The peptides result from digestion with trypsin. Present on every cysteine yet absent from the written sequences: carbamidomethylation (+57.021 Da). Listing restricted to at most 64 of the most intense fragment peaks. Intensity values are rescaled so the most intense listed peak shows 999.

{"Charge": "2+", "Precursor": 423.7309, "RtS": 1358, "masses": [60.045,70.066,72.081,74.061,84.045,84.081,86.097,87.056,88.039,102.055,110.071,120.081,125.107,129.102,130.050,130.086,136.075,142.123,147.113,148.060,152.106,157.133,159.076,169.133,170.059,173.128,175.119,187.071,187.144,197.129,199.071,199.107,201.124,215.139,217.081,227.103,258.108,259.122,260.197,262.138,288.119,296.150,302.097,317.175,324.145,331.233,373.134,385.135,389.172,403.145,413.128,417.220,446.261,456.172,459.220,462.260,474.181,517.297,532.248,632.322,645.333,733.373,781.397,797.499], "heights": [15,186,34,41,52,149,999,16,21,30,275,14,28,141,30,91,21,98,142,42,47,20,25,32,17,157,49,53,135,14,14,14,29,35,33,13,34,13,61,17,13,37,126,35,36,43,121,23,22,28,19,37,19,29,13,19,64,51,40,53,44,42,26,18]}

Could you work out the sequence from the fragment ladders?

The uncharged mass of the precursor at m/z 423.7309 (2+) is 845.447 Da.

y ladder, read from the C-terminal end, beginning with water plus a proton (19.018):
y1 147.113: +128.095 = K
y2 260.197: +113.084 = L/I
y3 331.233: +71.036 = A
y4 446.261: +115.028 = D
y5 517.297: +71.036 = A
y6 632.322: +115.025 = D
y7 733.373: +101.051 = T
The gap from the last y ion to the whole peptide (MH+) is 113.08, which corresponds to L/I

The matched sequence, LTDADAIK, has a theoretical mass of 845.449 Da. The masses do not tell L from I, so that choice is not read from the ladders.

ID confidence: confident
Explained peaks:
m/z 86.097: L/I immonium
m/z 84.081: K-NH3 immonium
m/z 147.113: y1+
m/z 129.102: y1-H2O+
m/z 187.144: a2+
m/z 302.097: int DAD
m/z 373.134: int DADA
m/z 130.086: y1-NH3+
m/z 260.197: y2+
m/z 632.322: y6+
m/z 187.071: int DA
m/z 517.297: y5+
m/z 331.233: y3+
m/z 733.373: y7+
m/z 74.061: T immonium
m/z 215.139: b2+
m/z 258.108: int ADA
m/z 217.081: int TD
m/z 403.145: int TDAD
m/z 159.076: int DA-CO
m/z 88.039: D immonium
m/z 446.261: y4+
m/z 199.071: int TD-H2O
m/z 197.129: b2-H2O+
m/z 288.119: int TDA